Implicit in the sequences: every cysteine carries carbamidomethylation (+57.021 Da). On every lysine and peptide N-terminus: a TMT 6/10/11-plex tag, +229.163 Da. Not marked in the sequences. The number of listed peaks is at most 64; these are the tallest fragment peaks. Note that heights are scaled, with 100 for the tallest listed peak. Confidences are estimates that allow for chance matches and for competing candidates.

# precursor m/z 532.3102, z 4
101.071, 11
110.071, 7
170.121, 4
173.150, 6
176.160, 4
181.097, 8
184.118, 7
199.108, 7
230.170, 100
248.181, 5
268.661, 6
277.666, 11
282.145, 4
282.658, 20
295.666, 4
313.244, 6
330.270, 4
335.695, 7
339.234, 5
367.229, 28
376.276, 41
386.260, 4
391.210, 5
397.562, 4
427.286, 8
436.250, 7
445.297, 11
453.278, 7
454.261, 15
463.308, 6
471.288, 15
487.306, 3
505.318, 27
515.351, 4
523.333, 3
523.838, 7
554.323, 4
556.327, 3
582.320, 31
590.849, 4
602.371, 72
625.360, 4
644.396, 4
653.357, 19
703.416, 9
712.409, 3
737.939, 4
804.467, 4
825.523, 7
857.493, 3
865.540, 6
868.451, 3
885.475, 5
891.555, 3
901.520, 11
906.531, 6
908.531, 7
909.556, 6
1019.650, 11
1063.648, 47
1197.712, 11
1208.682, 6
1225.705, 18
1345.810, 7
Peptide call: HSQAQSKPTTPEK - 0.99
Elemental formula: C84[13C]12H159N22[15N]3O28
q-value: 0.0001
Fragment ions: 101.07 is imm(Q); 110.07 is imm(H); 181.10 is internal-PT-H2O; 184.12 is b1++; 199.11 is internal-PT; 230.17 is tag ion; 282.66 is b3-H2O++; 339.23 is a1; 367.23 is b1; 376.28 is y1; 391.21 is b5++; 427.29 is internal-SK-H2O; 436.25 is b2-H2O; 445.30 is internal-SK; 454.26 is b2; 487.31 is y2-H2O; 505.32 is y2; 554.32 is a3; 582.32 is b3; 602.37 is y3; 625.36 is a4; 644.40 is internal-AQSK; 653.36 is b4; 703.42 is y4; 712.41 is b9++; 804.47 is y5; 868.45 is b6; 901.52 is y6; 1197.71 is a7; 1208.68 is b7-NH3; 1225.71 is b7; 1345.81 is y8

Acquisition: Sample from Homo sapiens. Experimental condition: material: secretome (cell culture supernatant). Proteolysis: trypsin. Run on Q Exactive.